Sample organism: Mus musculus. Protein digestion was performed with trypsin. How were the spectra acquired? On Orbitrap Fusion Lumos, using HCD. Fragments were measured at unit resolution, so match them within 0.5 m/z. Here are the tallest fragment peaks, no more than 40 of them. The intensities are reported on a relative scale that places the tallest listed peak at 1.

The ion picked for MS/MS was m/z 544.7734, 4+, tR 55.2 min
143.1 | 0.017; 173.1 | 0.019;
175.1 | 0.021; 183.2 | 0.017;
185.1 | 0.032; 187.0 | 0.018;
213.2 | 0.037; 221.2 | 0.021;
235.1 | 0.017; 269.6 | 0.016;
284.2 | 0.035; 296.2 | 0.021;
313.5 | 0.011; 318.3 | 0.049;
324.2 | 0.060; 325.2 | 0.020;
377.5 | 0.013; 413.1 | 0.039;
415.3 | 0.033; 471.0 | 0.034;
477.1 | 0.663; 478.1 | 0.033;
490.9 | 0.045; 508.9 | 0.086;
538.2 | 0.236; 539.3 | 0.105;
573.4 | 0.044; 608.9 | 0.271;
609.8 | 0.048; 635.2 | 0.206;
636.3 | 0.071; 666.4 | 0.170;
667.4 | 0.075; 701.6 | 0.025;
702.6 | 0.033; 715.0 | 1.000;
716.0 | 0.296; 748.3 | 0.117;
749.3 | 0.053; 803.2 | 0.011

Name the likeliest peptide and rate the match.
HWVDPLPDAEGRQIAANMR
Certainty: near certain

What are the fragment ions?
[(175.1, "y1"), (296.2, "a2"), (318.3, "b5(2+)"), (324.2, "b2"), (477.1, "y13(3+)"), (508.9, "y9(2+)"), (538.2, "b4"), (539.3, "b4 isotope"), (573.4, "y10(2+)"), (608.9, "y11(2+)"), (635.2, "b5"), (636.3, "b5 isotope"), (666.4, "y12(2+)"), (715.0, "y13(2+)"), (748.3, "b6"), (749.3, "b6 isotope")]